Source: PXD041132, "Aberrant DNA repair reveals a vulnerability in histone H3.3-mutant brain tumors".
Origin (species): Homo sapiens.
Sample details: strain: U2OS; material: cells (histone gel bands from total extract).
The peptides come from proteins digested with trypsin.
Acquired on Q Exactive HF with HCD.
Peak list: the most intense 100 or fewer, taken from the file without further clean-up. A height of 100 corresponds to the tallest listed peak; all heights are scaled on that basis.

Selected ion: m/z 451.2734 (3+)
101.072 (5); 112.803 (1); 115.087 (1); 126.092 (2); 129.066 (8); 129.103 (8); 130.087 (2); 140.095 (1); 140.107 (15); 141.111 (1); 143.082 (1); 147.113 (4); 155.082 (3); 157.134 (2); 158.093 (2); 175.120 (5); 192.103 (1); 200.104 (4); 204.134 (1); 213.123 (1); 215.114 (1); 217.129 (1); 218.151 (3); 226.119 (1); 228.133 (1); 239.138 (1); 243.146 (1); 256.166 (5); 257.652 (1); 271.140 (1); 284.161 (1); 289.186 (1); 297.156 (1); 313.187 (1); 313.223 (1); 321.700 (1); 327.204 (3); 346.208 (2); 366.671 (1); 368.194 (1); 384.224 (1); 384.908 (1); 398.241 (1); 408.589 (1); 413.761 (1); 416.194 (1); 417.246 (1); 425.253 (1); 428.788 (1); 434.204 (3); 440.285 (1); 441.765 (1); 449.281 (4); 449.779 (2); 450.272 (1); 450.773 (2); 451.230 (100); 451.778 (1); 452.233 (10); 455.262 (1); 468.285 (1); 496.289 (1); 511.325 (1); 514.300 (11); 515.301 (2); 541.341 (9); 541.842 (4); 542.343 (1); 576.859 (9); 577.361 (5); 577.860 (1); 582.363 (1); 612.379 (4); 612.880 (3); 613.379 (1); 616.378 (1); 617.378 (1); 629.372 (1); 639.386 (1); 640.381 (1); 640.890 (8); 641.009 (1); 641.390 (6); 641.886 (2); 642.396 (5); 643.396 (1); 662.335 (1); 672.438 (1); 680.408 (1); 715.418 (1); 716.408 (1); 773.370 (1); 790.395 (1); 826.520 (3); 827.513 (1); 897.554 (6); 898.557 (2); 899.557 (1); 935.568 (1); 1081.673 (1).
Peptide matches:
1. AGAAK(prop)AK(prop)KPAGAAK (confidence 0.80)
2. AGAAK(prop)AKK(prop)PAGAAK (confidence 0.05)
Too few site-determining ions to place the modification firmly.
Protein: Histone H1.4 (H1-4, P10412)
Position in protein: 123-136
Species: Homo sapiens
Peak identities under the best match:
a2+: 101.072
int(AA-CO): 115.087
b2+: 129.066
y1-H2O+: 129.103
y1-NH3+: 130.087
int(AA): 143.082
y1+: 147.113
b3+: 200.104
y2+: 218.151
int(PAG): 226.119
b5++: 228.133
a4+: 243.146
int(AK(prop)): 256.166
y6++: 257.652
b4+: 271.140
y3+: 289.186
int(PAGA): 297.156
y7-NH3++: 313.187
int(K(prop)K): 313.223
y7++: 321.700
int(AAK(prop)): 327.204
y4+: 346.208
int(PAGAA): 368.194
int(GAAK(prop)): 384.224
y11+++: 384.908
int(AAK(prop)A): 398.241
y12+++: 408.589
y8++: 413.761
y5+: 417.246
int(K(prop)AK(prop)): 440.285
y9++: 449.281
y9++ 13C: 449.779
b5+: 455.262
b9++: 468.285
int(AK(prop)AK(prop)): 511.325
y6+: 514.300
y6+ 13C: 515.301
y10++: 541.341
y10++ 13C: 541.842
y10++ 13C2: 542.343
y11++: 576.859
y11++ 13C: 577.361
y11++ 13C2: 577.860
y12++: 612.379
y12++ 13C: 612.880
y12++ 13C2: 613.379
y13++: 640.890
y13++ 13C: 641.390
y13++ 13C2: 641.886
y8+: 826.520
y9+: 897.554
y9+ 13C: 898.557
y9+ 13C2: 899.557
b9+: 935.568
y10+: 1081.673